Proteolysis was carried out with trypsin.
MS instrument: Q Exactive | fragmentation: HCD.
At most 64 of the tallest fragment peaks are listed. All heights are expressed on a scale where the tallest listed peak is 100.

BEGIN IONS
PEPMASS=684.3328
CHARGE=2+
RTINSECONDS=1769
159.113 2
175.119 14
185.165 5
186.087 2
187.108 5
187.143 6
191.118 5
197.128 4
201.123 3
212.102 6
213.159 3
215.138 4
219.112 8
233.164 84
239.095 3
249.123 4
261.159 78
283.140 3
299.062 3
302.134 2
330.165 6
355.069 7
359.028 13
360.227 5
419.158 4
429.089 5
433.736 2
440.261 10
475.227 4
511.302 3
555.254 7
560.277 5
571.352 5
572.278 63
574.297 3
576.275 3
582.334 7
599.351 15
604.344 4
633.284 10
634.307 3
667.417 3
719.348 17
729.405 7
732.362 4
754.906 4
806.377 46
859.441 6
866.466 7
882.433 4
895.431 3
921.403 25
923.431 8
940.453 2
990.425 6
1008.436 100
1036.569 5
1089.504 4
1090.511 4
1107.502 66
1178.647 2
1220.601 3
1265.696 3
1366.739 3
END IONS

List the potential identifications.
FLVSDSFPGNER (confidence 99%)

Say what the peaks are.
y1 175.119
y4 475.227
y5 572.278
y6 719.348
y7 806.377
y8 921.403
y9 1008.436
y10 1107.502
b2 261.159
b3 360.227
y5-NH3 555.254
y9-H2O 990.425
y10-H2O 1089.504
a2 233.164
int VS-CO 159.113
int LV-CO 185.165
int VS 187.108
int LV 213.159
int VSD 302.134
y10-H2O 13C 1090.511

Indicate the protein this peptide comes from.
NADP-dependent glyceraldehyde-3-phosphate dehydrogenase (LOC104246220, A0A1U7Y831, Nicotiana sylvestris), residues 137 to 148 (not unique: other genes encoding it, 1).

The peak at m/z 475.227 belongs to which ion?
The peak at m/z 475.227 is assigned to y4, which represents the last 4 residues (GNER), charge 1+.

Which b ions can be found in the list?
b2 and b3.